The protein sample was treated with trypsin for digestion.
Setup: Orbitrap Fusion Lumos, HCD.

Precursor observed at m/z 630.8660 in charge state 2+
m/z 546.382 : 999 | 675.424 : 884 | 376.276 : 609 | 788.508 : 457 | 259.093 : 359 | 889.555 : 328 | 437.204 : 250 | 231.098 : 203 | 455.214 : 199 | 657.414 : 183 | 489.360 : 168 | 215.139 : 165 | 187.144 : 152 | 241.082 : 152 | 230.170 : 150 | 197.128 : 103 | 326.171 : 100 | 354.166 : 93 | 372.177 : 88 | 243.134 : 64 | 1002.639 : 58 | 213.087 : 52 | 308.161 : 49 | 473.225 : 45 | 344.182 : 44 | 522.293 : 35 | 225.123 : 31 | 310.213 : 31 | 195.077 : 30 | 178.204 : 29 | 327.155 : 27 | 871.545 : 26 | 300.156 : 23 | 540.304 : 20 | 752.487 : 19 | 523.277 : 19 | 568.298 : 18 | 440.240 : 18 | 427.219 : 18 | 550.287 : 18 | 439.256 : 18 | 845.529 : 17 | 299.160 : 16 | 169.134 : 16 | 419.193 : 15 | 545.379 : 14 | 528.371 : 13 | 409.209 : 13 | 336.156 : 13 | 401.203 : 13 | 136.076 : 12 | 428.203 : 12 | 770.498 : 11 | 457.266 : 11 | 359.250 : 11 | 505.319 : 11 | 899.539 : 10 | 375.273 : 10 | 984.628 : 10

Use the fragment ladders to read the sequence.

The 2+ precursor at m/z 630.8660 corresponds to a neutral mass of 1259.717 Da.

Reading from the C-terminal end, the y series starts at water plus a proton (19.018):
y1 376.276: +357.258 = K(+229.16)
y2 489.360: +113.084 = L/I
y3 546.382: +57.022 = G
y4 675.424: +129.042 = E
y5 788.508: +113.084 = L/I
y6 889.555: +101.047 = T
y7 1002.639: +113.084 = L/I
Going from the last y ion to the whole peptide (MH+): 258.09 = a mass that would fit E + E

b series | from N-terminus | start H+ (1.007):
b2 259.093: +258.086 = a mass that would fit E + E
b3 372.177: +113.084 = L/I
b4 473.225: +101.048 = T

Together the steps give (258.086 Da)LTLEGLK[+229.1629], with each open stretch written as its mass. Read L as L or I.

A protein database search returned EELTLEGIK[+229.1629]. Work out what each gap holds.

The gap of 258.086 is EE, calculated 258.085.
Peptide mass: 1259.718 Da (calculated).

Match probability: 99%
Assignments:
y1	376.276
y2	489.360
y3	546.382
y4	675.424
y5	788.508
y6	889.555
y7	1002.639
b2	259.093
b3	372.177
b4	473.225
y1-NH3	359.250
y3-H2O	528.371
y4-H2O	657.414
y5-H2O	770.498
y6-H2O	871.545
y7-H2O	984.628
b2-H2O	241.082
b3-H2O	354.166
b4-H2O	455.214
b5-H2O	568.298
a2	231.098
a3	344.182
int. LT-CO	187.144
int. LT-H2O	197.128
int. LT	215.139
int. EL-H2O	225.123
int. EL	243.134
int. LEG	300.156
int. TLEG	401.203
int. ELTL	457.266
tag ion	230.170